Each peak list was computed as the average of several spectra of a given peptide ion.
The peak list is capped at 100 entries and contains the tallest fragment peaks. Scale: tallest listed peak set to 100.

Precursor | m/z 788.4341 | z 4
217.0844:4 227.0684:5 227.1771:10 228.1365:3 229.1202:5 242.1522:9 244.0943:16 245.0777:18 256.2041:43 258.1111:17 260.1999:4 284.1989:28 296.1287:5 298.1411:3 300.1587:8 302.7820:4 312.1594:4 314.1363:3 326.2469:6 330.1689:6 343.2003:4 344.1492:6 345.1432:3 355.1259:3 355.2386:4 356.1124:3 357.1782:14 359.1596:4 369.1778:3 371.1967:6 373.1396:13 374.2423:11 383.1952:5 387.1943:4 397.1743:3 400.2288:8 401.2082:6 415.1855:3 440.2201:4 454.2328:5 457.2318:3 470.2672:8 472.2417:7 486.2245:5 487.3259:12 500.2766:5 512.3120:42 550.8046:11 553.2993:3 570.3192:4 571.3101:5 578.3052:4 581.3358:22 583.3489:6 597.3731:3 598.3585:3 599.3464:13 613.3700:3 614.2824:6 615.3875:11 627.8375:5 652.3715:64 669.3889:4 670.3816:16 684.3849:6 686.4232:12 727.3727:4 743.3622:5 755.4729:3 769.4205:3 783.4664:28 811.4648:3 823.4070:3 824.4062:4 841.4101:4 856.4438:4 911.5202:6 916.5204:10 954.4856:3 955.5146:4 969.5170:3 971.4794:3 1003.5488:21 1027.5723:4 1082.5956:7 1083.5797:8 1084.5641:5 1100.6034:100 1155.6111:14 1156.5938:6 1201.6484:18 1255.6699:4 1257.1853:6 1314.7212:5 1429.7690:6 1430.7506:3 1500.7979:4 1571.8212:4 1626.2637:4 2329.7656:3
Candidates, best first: {"(cam)-IIDLSAIQDEVILVAADLTPSETAQLNLK": "very strong"}
Modified residues: carbamidomethylation on the N-terminus
Molecular formula: C139H236N34O48
Calculated monoisotopic mass: 3149.7071 Da
Bond coverage: 19 of 28
Protein's organism: Escherichia coli
Peak identities: y10 = 1100.6034, b6-18 = 652.3715, a2 = 256.2041, b4 = 512.3120, b2 = 284.1989, b7 = 783.4664, b5-18 = 581.3358, y9 = 1003.5488, int. DE = 245.0777, y11 = 1201.6484, int. AAD = 258.1111, b6 = 670.3816, int. QD = 244.0943, int. IQD = 357.1782, int. QDE = 373.1396, b5 = 599.3464, y6 = 686.4232, y4 = 487.3259, y3 = 374.2423, y10^2+ = 550.8046, y5 = 615.3875, y8 = 916.5204, int. IL = 227.1771, int. IQ = 242.1522, int. ADL = 300.1587, y10-17 = 1083.5797, y10-18 = 1082.5956, int. DEV = 344.1492, y13 = 1429.7690, int. VIL = 326.2469, int. ADLT = 401.2082, int. DLT = 330.1689, int. AADL = 371.1967, b8 = 911.5202, int. PSETAQ = 614.2824, int. ID = 229.1202, int. PSE-18 = 296.1287, int. DE-18 = 227.0684, int. IQDE = 486.2245, y12 = 1314.7212, int. DLSA = 387.1943, y15 = 1571.8212, int. DLT-18 = 312.1594, int. SE = 217.0844, y2 = 260.1999, int. LVAA = 355.2386, y14 = 1500.7979, int. TPSE = 415.1855, y13 isotope = 1430.7506, int. PSE = 314.1363, int. QDE-18 = 355.1259, int. DEVI = 457.2318, y5-17 = 598.3585, int. LN = 228.1365, a7 = 755.4729

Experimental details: The sample derives from Escherichia coli. For these spectra the fragmentation method was HCD.